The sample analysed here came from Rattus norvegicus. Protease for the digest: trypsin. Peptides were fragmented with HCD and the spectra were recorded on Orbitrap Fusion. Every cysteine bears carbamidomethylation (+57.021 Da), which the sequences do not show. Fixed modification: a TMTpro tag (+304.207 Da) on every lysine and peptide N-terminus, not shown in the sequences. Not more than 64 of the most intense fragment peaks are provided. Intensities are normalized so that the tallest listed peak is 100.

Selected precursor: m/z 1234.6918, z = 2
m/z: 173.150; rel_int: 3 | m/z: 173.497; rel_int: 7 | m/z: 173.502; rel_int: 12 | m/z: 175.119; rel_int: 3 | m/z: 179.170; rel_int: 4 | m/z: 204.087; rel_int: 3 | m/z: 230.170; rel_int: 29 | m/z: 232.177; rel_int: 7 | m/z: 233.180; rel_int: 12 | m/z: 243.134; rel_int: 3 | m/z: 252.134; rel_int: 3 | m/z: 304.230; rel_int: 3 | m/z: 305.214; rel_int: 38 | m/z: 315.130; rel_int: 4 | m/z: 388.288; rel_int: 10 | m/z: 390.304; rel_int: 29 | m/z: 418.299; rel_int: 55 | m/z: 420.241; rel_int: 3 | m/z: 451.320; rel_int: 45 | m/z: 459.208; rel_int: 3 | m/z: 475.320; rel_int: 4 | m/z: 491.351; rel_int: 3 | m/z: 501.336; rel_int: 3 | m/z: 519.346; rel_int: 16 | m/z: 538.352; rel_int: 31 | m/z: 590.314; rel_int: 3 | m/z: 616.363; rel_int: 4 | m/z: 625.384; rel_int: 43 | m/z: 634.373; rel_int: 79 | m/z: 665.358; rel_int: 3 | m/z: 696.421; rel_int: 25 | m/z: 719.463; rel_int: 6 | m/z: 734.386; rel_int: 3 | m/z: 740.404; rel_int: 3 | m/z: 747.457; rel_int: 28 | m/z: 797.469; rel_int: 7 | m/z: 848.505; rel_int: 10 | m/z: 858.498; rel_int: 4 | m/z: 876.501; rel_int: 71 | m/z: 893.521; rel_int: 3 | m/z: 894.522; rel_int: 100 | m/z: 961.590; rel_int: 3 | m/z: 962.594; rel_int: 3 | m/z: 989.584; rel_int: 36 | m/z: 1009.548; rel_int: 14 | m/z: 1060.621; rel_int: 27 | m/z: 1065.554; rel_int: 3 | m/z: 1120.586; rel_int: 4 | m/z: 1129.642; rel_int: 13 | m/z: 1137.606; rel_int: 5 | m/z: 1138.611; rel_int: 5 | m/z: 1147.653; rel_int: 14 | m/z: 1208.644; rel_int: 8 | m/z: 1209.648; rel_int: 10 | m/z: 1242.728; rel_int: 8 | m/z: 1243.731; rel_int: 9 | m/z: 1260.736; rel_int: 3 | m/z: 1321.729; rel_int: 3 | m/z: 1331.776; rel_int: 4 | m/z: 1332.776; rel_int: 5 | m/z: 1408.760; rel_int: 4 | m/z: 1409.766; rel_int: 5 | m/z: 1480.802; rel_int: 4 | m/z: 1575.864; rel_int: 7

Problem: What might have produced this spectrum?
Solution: LTDLELASLAQDPTASSK
Estimated confidence: very strong, 99%

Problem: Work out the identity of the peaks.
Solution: int. LE at 243.134; intact tag at 305.214; int. AQD at 315.130; a1 at 390.304; b1 at 418.299; y1 at 451.320; int. TDLE at 459.208; a2 at 491.351; b2-18 at 501.336; b2 at 519.346; y2 at 538.352; b3-18 at 616.363; y3 at 625.384; b3 at 634.373; y4 at 696.421; a4 at 719.463; y12^2 at 740.404; b4 at 747.457; y5 at 797.469; a5 at 848.505; b5 at 876.501; y6 at 894.522; a6 at 961.590; a6 13C at 962.594; b6 at 989.584; y7 at 1009.548; b7 at 1060.621; y8-17 at 1120.586; b8-18 at 1129.642; y8 at 1137.606; y8 13C at 1138.611; b8 at 1147.653; y9 at 1208.644; y9 13C at 1209.648; b9-18 at 1242.728; b9-18 13C at 1243.731; b9 at 1260.736; y10 at 1321.729; b10 at 1331.776; b10 13C at 1332.776; y11 at 1408.760; y11 13C at 1409.766; y13-17 at 1575.864